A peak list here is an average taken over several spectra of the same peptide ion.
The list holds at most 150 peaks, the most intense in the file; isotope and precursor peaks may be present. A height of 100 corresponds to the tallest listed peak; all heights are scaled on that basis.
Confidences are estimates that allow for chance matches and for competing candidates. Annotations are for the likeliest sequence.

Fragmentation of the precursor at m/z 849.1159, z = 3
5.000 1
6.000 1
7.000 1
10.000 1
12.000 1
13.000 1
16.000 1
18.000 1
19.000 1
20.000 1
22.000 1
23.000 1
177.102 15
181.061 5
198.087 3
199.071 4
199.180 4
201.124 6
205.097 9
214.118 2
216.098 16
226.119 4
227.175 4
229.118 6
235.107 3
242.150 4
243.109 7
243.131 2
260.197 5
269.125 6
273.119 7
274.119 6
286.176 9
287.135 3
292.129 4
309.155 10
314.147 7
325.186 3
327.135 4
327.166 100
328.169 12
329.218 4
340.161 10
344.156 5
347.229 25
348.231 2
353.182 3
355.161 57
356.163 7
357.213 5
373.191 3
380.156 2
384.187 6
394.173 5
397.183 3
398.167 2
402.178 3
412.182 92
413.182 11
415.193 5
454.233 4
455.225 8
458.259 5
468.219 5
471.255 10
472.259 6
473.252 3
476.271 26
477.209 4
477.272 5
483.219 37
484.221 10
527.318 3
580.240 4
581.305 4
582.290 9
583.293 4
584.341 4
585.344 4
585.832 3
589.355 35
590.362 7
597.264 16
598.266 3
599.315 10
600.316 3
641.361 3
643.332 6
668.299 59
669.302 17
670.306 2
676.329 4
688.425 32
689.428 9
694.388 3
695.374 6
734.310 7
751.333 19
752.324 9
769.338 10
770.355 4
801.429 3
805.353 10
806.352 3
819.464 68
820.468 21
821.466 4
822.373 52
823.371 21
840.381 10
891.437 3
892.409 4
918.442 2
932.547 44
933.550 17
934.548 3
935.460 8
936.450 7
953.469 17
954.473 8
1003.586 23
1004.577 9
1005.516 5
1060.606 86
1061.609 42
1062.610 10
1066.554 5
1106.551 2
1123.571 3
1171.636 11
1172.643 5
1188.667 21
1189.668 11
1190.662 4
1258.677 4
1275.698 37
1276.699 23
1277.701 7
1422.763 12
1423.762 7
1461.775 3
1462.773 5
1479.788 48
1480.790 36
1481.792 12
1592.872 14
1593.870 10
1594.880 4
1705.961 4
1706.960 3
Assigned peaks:
177.102 → internal-GF-CO
181.061 → b2-H2O
198.087 → internal-SQ-H2O
199.071 → b2
199.180 → internal-LI-CO
201.124 → internal-SI
205.097 → internal-GF
214.118 → internal-GVG
216.098 → internal-SQ
227.175 → internal-LI
235.107 → internal-FS
242.150 → internal-GAI
243.109 → internal-GAN
243.131 → internal-LE
260.197 → y2
269.125 → internal-NAT-H2O
273.119 → internal-SQG
274.119 → internal-GFS-H2O
286.176 → y5-H2O++
287.135 → internal-NAT
292.129 → internal-GFS
314.147 → internal-GANA
327.166 → a4
328.169 → a4 isotope
329.218 → y3-H2O
344.156 → internal-SQGA
347.229 → y3
348.231 → y3 isotope
355.161 → b4
356.163 → b4 isotope
357.213 → internal-ATAL
373.191 → internal-GAIM
384.187 → a5
394.173 → b5-H2O
412.182 → b5
413.182 → b5 isotope
455.225 → a6
458.259 → y4-H2O
476.271 → y4
477.272 → y4 isotope
483.219 → b6
484.221 → b6 isotope
580.240 → b7-NH3
585.832 → y11-H2O++
589.355 → y5
590.362 → y5 isotope
597.264 → b7
598.266 → b7 isotope
668.299 → b8
669.302 → b8 isotope
670.306 → b8 2nd isotope
688.425 → y6
689.428 → y6 isotope
751.333 → b9-H2O
752.324 → b9-NH3
819.464 → y7
820.468 → y7 isotope
821.466 → y7 2nd isotope
822.373 → b10-H2O
823.371 → b10-H2O isotope
840.381 → b10
932.547 → y8
933.550 → y8 isotope
934.548 → y8 2nd isotope
935.460 → b11-H2O
936.450 → b11-NH3
953.469 → b11
954.473 → b11 isotope
1003.586 → y9
1004.577 → y9 isotope
1060.606 → y10
1061.609 → y10 isotope
1062.610 → y10 2nd isotope
1066.554 → b12
1106.551 → b13-NH3
1123.571 → b13
1171.636 → y11-NH3
1172.643 → y11-NH3 isotope
1188.667 → y11
1189.668 → y11 isotope
1190.662 → y11 2nd isotope
1258.677 → y12-NH3
1275.698 → y12
1276.699 → y12 isotope
1277.701 → y12 2nd isotope
1422.763 → y13
1423.762 → y13 isotope
1461.775 → y14-H2O
1462.773 → y14-NH3
1479.788 → y14
1480.790 → y14 isotope
1481.792 → y14 2nd isotope
1592.872 → y15
1593.870 → y15 isotope
1594.880 → y15 2nd isotope
1705.961 → y16
1706.960 → y16 isotope
Proposed sequence: Q(-17.03)SGVGANATALIGFSQGAIMVLESIK (prob. 99%)
Mods: cyclisation to pyroglutamate on Q1
Calculated mass: 2544.3258 Da
Matched intensity: 88%
From protein: Esterase YpfH (ypfH, P76561)
Location: 97-122
Organism: Escherichia coli
Order taken from the database: Q1-S2, G3-V4, T9-A10, I25-K26

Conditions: Taxonomy: Escherichia coli. Fragmentation was carried out by HCD.